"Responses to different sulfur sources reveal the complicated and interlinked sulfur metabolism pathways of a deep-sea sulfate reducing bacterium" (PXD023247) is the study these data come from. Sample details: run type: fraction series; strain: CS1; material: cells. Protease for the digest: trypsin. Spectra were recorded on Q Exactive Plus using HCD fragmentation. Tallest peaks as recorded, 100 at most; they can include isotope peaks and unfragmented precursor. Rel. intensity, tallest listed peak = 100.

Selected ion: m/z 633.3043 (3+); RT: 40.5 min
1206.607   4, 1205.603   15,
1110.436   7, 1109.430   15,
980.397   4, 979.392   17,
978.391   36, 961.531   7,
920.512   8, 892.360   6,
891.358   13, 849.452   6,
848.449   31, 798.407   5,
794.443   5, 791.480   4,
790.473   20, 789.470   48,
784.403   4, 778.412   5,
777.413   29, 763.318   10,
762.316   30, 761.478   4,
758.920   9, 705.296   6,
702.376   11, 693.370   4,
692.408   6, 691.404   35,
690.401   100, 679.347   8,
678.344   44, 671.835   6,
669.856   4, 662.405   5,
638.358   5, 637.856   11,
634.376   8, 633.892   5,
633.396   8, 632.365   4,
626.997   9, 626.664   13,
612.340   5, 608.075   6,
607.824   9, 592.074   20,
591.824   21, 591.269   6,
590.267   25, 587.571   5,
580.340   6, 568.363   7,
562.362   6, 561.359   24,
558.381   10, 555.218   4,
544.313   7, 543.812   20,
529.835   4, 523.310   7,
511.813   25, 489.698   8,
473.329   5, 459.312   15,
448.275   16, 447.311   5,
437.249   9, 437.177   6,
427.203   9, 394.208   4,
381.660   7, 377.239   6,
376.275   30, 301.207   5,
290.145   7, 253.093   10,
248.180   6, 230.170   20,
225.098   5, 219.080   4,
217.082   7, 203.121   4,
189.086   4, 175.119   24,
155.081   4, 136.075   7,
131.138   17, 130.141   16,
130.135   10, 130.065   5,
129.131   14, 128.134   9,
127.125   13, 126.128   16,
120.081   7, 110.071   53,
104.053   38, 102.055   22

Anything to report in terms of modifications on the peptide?
Yes: a TMT 6/10/11-plex tag on the N-terminus.

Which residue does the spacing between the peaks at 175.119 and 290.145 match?
Observed difference: 115.026. Matching residue: aspartate (D). Residue mass: 115.027.

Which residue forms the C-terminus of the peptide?
That is arginine (R).

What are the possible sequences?
* [TMT6plex]-AFLEVMSEGDYHDR, 99%

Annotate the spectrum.
690.401: b4, 110.071: H immonium, 789.470: b5, 104.053: M immonium, 978.391: y8, 691.404: b4 13C, 762.316: y6, 590.267: y4, 561.359: b3, 175.119: y1, 102.055: E immonium, 230.170: intact tag, 790.473: b5 13C, 131.138: reporter ion, 979.392: y8 13C, 126.128: reporter ion, 448.275: b2, 130.141: reporter ion, 1109.430: y9, 129.131: reporter ion, 891.358: y7, 127.125: reporter ion, 763.318: y6 13C, 130.135: reporter ion, 253.093: int HD, 128.134: reporter ion, 427.203: y3, 489.698: y8++, 920.512: b6, 381.660: y6++, 120.081: F immonium, 136.075: Y immonium, 1110.436: y9 13C, 217.082: int SE, 290.145: y2, 591.269: y4 13C, 892.360: y7 13C, 562.362: b3 13C, 705.296: y5, 437.177: y7-H2O++, 692.408: b4 13C2, 225.098: int HD-CO, 662.405: a4, 301.207: b1, 189.086: int SE-CO, 761.478: a5, 219.080: int MS, 791.480: b5 13C2, 555.218: y9++, 980.397: y8 13C2

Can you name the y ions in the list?
y1, y2, y3, y4, y5, y6, y7, y8 and y9.

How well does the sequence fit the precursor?
Calculation gives m/z 633.3032, hence an error of +1.7 ppm.

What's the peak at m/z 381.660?
m/z 381.660 is identified as y6++, representing the last 6 residues (GDYHDR), charge 2+.

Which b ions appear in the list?
b1, b2, b3, b4, b5 and b6.